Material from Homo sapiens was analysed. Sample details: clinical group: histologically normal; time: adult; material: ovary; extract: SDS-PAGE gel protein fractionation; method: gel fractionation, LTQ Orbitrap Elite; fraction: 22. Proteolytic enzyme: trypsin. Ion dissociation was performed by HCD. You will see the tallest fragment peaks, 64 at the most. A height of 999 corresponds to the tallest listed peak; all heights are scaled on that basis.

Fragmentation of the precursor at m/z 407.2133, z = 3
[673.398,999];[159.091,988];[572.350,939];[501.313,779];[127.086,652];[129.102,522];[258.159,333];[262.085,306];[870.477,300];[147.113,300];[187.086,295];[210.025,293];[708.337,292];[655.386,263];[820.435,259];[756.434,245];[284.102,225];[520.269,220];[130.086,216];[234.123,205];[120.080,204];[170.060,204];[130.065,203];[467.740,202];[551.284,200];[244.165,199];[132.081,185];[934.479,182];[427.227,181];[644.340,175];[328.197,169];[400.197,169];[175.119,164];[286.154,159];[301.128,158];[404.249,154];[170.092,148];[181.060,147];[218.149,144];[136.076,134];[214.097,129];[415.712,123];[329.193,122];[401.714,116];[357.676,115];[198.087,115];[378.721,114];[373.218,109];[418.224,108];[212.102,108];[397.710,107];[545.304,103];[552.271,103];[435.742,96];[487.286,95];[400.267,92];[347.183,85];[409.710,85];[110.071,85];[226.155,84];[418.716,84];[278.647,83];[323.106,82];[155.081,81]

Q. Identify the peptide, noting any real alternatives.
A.
#1 VWNM(ox)TATRPK (confident, 99%)

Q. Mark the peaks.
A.
y1-H2O: 129.102
y1-NH3: 130.086
y1: 147.113
imm. W: 159.091
y2-H2O: 226.155
y2: 244.165
a2: 258.159
internal NM(ox): 262.085
b2: 286.154
internal WN: 301.128
y6-H2O++: 328.197
internal ATR: 329.193
b3: 400.197
y3: 400.267
y7-H2O++: 401.714
y8-CH4SO++: 435.742
y8++: 467.740
y4: 501.313
y9-NH3++: 552.271
y5: 572.350
y6-H2O: 655.386
y6: 673.398
y7-CH4SO: 756.434
y7: 820.435
y8-CH4SO: 870.477
y8: 934.479

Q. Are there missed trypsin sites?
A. There are none.

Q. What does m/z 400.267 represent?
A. The peak at m/z 400.267 comes from y3, that is, the last 3 residues (RPK), charge 1+.

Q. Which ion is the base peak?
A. The ion y6 gives the peak at m/z 673.398; it corresponds to the last 6 residues (TATRPK), charge 1+.